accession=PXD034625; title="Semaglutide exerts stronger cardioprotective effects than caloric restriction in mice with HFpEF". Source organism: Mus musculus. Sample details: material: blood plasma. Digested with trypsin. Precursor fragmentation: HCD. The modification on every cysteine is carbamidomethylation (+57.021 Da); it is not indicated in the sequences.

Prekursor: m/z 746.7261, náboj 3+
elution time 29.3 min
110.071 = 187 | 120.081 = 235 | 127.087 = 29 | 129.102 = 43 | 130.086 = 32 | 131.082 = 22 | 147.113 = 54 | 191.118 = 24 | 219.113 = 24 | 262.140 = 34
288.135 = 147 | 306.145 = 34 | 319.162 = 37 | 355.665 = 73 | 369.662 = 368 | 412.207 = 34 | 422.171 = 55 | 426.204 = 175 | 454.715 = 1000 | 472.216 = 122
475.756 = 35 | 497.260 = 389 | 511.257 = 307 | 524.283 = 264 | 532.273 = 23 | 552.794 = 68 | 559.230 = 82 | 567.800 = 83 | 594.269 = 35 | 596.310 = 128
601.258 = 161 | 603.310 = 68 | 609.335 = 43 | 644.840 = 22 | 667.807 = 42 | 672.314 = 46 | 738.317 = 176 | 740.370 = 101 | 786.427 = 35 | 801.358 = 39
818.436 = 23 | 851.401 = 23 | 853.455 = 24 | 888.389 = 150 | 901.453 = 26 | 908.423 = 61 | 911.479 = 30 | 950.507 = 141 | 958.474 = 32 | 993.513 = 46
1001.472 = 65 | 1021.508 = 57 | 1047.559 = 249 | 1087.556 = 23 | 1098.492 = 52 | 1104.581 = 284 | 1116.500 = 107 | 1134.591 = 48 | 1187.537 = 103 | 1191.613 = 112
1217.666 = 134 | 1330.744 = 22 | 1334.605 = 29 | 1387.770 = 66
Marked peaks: 147.113: y1 | 262.140: y2 | 319.162: y3 | 532.273: y5 | 603.310: y6 | 740.370: y7 | 853.455: y8 | 950.507: y9 | 475.756: y9^2 | 1047.559: y10 | 524.283: y10^2 | 1104.581: y11 | 552.794: y11^2 | 1217.666: y12 | 609.335: y12^2 | 1330.744: y13 | 1387.770: y14 | 472.216: b4 | 601.258: b5 | 738.317: b6 | 369.662: b6^2 | 851.401: b7 | 426.204: b7^2 | 908.423: b8 | 454.715: b8^2 | 1021.508: b9 | 511.257: b9^2 | 1134.591: b10 | 567.800: b10^2 | 1191.613: b11 | 596.310: b11^2 | 644.840: b12^2 | 818.436: b15^2 | 129.102: y1-H2O | 130.086: y1-NH3 | 1087.556: y11-NH3 | 993.513: a9 | 110.071: imm. H
Best match: RAEDEHLGILGPPIHANVGDK 0.99
Modifications: none
Formula: C97H156N30O31
Error: +0.5 ppm
Intensity explained: 71%
Bond coverage: 16 of 20
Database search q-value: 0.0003
Source protein: Ceruloplasmin (Cp, Q61147)
Protein positions: 794-814
Species: Mus musculus
Observed mass: 2237.156 Da